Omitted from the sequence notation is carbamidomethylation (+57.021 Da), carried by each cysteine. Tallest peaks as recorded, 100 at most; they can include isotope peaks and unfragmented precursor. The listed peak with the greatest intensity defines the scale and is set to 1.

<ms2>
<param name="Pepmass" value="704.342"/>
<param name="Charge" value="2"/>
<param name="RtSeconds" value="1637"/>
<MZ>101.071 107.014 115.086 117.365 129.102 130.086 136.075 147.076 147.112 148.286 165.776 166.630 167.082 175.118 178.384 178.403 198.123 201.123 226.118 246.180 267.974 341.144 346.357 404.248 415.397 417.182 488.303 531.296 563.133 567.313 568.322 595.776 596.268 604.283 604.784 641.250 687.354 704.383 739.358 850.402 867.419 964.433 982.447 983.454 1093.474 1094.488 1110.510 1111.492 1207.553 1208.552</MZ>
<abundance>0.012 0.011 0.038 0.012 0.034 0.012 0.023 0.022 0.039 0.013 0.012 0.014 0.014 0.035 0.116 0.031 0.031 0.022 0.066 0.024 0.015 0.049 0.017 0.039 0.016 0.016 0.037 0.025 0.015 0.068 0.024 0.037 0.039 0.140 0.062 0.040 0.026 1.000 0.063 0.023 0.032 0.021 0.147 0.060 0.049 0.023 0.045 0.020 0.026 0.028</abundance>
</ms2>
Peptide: LSPQDQGDYGTVK 99%
Molecular formula: C60H94N16O23 | Monoisotopic mass: 1406.6678 Da | Explained intensity: 44% | Backbone bonds with an ion: 9 of 12 | Neutral mass: 1406.669 Da | Order taken from the database: L1-S2, G7-D8, G10-T11
Peak labels:
ion	m/z
imm. Q	101.071
y1-H2O	129.102
y1-NH3	130.086
imm. Y	136.075
y1	147.112
int PQ-CO	198.123
b2	201.123
int PQ	226.118
y2	246.180
int PQD	341.144
y4	404.248
y5	567.313
y5 isotope	568.322
y11-NH3++	595.776
y11++	604.283
y11++ isotope	604.784
int PQDQGD	641.250
y7	739.358
y8-NH3	850.402
y8	867.419
y9-H2O	964.433
y9	982.447
y9 isotope	983.454
y10-NH3	1093.474
y10	1110.510
y11	1207.553
y11 isotope	1208.552

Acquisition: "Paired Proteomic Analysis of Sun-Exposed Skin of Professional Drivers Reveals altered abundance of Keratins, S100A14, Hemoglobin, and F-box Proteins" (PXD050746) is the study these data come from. The sample material stems from Homo sapiens. The sample: material: facial skin (microdermabrasion sample). Enzymatic digestion was performed using trypsin. Fragmentation by HCD; spectra measured on Orbitrap Fusion Lumos.